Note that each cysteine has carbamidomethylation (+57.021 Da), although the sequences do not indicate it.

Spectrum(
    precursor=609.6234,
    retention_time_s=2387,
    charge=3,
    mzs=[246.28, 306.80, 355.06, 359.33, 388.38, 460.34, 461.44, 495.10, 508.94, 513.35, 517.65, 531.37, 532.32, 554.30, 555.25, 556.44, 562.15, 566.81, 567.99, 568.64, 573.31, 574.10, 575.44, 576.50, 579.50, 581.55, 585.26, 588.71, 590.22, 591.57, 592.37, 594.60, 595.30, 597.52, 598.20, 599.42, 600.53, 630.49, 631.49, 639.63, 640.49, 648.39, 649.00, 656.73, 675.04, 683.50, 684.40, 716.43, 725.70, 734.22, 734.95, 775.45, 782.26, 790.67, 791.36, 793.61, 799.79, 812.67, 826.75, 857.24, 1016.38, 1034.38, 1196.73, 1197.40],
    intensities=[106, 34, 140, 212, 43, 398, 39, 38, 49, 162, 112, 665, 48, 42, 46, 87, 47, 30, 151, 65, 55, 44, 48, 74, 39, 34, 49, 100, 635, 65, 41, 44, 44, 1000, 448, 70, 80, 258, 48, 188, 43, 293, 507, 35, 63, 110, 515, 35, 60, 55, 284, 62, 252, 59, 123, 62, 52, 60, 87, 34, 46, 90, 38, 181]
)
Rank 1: LNGNDW[Oxidation]CGTYVATIAR, 0.70
Ion assignments: y2 = 246.28; y3 = 359.33; y4 = 460.34; y5 = 531.37; y6 = 630.49; y7 = 793.61; y10 2+ = 556.44; b6 = 716.43; b9 = 1034.38; b9 2+ = 517.65; b10 = 1197.40; b11 2+ = 649.00; b12 2+ = 684.40; b13 2+ = 734.95; b14 2+ = 791.36; b15 2+ = 826.75; y5-H2O = 513.35; y7-H2O = 775.45; y11-H2O 2+ = 648.39; b10-H2O 2+ = 590.22; y4 isotope = 461.44; y5 isotope = 532.32; y6 isotope = 631.49

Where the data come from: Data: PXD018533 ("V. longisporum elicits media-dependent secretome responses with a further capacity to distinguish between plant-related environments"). Source species: Verticillium longisporum. Sample conditions: strain: Vl43; material: culture supernatant (exoproteome); medium: simulated xylem medium; time: 4 days in test medium after 4 days pre-culture. Digestion: trypsin. Precursors were fragmented using CID; instrument: LTQ Orbitrap Velos. Fragment tolerance: 0.5 m/z.